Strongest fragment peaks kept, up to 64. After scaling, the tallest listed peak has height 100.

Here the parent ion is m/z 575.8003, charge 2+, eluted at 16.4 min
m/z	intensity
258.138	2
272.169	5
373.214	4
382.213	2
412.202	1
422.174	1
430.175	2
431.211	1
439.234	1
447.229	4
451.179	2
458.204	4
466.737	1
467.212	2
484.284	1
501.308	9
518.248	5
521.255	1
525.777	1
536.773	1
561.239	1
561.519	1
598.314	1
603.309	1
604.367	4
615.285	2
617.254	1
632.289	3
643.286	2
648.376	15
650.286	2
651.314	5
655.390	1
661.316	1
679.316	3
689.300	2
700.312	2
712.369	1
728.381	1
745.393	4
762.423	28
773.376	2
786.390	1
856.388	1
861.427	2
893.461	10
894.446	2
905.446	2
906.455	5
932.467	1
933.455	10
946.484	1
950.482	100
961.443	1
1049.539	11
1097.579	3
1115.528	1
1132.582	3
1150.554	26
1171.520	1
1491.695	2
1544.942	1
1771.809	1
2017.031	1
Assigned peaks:
y2+ 272.169
y3+ 373.214
y4+ 501.308
y5+ 648.376
y6+ 762.423
y7+ 893.461
y7++ 447.229
y8+ 950.482
y9+ 1049.539
b3+ 258.138
b6+ 650.286
y4-NH3+ 484.284
y6-NH3+ 745.393
y8-H2O+ 932.467
y8-NH3+ 933.455
y8-H2O++ 466.737
b6-H2O+ 632.289
b8-H2O+ 861.427
b8-H2O++ 431.211
int(MNFK) 521.255
ID: TVGMNFKTPR (99%)
Theoretical neutral mass: 1149.5965 Da | Share of listed intensity explained: 66% | Bond coverage: 8 of 9 | Taxon: Homo sapiens

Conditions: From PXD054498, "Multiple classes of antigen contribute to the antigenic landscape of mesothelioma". The origin of the sample is Homo sapiens. Sample details: material: pleural effusion cells; clinical group: epithelioid malignant pleural mesothelioma; extract: HLA class I peptides (W6/32 immunoprecipitation). Digestion protocol: none (no protease). Instrument used: Bruker Daltonics timsTOF series.